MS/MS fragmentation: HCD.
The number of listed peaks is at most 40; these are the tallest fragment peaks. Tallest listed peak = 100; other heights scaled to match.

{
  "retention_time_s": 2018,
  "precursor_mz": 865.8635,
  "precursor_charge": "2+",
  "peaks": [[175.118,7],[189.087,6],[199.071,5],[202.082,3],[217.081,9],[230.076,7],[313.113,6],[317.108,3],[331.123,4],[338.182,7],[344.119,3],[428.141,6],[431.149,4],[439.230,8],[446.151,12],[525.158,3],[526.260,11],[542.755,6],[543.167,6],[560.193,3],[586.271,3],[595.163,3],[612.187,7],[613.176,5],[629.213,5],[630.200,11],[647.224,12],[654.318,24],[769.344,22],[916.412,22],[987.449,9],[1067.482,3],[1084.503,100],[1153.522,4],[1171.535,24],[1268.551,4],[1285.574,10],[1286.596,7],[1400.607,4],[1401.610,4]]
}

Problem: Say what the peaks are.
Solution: 175.12 y1; 338.18 y2; 439.23 y3; 526.26 y4; 654.32 y5; 769.34 y6; 916.41 y7; 987.45 y8; 1084.50 y9; 542.76 y9 2+; 1171.54 y10; 586.27 y10 2+; 1285.57 y11; 1400.61 y12; 217.08 b2; 331.12 b3; 446.15 b4; 560.19 b5; 647.22 b6; 1067.48 y9-NH3; 1153.52 y10-H2O; 1268.55 y11-NH3; 199.07 b2-H2O; 313.11 b3-H2O; 428.14 b4-H2O; 543.17 b5-NH3; 629.21 b6-H2O; 630.20 b6-NH3; 189.09 a2; 202.08 int. NS; 230.08 int. ND; 317.11 int. DNS; 344.12 int. NDN; 431.15 int. NDNS; 1401.61 y12 13C

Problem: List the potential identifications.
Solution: DTNDNSPAFDQSTYR 99%

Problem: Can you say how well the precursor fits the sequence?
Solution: Calculated m/z: 865.8663; error: -3.2 ppm.

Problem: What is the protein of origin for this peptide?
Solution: Protocadherin alpha-C2 (PCDHAC2, Q9Y5I4), residues 249 to 263.

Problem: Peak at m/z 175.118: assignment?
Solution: At m/z 175.118 the ion is y1, which denotes the last residue (R), charge 1+.

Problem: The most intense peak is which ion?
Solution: m/z 1084.503 represents y9, namely the last 9 residues (PAFDQSTYR), charge 1+.